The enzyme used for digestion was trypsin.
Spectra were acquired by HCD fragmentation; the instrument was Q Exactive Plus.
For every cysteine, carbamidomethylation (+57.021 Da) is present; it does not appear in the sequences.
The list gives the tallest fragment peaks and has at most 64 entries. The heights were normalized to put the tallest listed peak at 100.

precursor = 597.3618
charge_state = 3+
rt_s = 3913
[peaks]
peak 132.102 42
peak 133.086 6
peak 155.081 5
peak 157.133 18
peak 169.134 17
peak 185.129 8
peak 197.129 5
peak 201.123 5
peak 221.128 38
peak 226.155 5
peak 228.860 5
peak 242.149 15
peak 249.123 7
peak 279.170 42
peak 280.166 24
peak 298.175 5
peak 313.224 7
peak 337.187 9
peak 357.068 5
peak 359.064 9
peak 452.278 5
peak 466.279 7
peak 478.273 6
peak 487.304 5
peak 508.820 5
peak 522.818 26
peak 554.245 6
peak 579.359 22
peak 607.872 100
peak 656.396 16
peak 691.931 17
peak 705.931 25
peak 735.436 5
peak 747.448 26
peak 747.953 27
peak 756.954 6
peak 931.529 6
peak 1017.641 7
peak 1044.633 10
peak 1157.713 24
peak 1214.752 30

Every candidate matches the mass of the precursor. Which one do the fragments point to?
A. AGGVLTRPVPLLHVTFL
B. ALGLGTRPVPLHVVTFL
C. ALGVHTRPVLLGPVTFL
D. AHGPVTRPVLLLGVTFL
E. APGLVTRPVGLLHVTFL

It's C: ALGVHTRPVLLGPVTFL. Matching b and y ions: 4 for A, 6 for B, 15 for C, 4 for D and 4 for E.

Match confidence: 99%
Annotation: 132.102: y1 | 155.081: GP internal | 157.133: a2 | 169.134: PV-CO internal | 185.129: b2 | 197.129: PV internal | 201.123: VT internal | 221.128: TF-CO internal | 242.149: b3 | 249.123: TF internal | 279.170: y2 | 280.166: PVT-H2O internal | 298.175: PVT internal | 466.279: b9²⁺ | 478.273: b5 | 522.818: b10²⁺ | 579.359: b11²⁺ | 607.872: b12²⁺ | 656.396: b13²⁺ | 705.931: b14²⁺ | 735.436: b7 | 747.448: b15-H2O²⁺ | 747.953: b15-NH3²⁺ | 1044.633: b10 | 1157.713: b11 | 1214.752: b12